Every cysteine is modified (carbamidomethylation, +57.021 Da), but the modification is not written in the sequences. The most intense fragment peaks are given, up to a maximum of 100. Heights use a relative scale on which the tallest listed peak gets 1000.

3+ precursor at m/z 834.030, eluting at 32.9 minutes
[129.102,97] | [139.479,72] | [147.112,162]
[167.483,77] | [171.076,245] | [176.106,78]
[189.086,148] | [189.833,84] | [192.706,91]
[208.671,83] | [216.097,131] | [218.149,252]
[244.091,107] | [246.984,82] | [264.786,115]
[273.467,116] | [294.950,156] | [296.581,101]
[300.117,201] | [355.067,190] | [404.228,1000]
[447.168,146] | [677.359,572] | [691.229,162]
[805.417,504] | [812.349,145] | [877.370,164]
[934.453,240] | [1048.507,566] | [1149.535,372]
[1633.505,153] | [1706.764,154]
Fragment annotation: 147.112 y1+; 218.149 y2+; 404.228 y3+; 677.359 y6+; 805.417 y7+; 934.453 y8+; 1048.507 y9+; 1149.535 y10+; 189.086 b2+; 447.168 b4+; 691.229 b6+; 129.102 y1-H2O+; 171.076 b2-H2O+; 300.117 b3-H2O+; 216.097 internal SQ; 244.091 internal DQ
Proposed peptide: STEEEDQGSATSQTNEQSSVWAK with an M+1 precursor
Match confidence: 90%
Mods: none
Formula: C100H155N29O46
Monoisotopic mass: 2498.0681 Da
Explained intensity: 73%
From protein: Trinucleotide repeat-containing gene 6A protein (TNRC6A, Q8NDV7)
Protein positions: 643-665
Organism: Homo sapiens

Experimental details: The sample is from Homo sapiens. The enzyme used for digestion was trypsin. Fragmentation was carried out by HCD.